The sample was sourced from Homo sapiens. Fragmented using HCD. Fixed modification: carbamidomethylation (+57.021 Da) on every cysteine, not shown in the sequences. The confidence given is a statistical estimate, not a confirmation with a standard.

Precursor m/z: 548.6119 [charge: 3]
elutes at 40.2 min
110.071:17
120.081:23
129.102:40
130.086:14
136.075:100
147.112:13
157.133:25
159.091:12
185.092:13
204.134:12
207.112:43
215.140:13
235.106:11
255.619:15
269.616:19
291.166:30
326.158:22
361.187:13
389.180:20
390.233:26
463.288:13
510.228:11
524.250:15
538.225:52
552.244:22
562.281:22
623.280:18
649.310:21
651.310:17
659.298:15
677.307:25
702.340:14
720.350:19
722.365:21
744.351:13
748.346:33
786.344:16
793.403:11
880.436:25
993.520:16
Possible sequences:
1. PDSTHLLSASGDKTSK: probable, 90%
Mods: none
Mass error: -1.4 ppm
Explained intensity: 35%
Taxon: Homo sapiens
Neutral mass: 1642.814 Da
Order not shown by the fragments: P1-H5, S10-D12, K13-S15
Labelled peaks:
y1	147.112
y4	463.288
y7	722.365
y8	793.403
y9	880.436
y10	993.520
b5	538.225
b5^2+	269.616
b6	651.310
b6^2+	326.158
y1-18	129.102
y1-17	130.086
a2	185.092
a5	510.228
Imm-H	110.071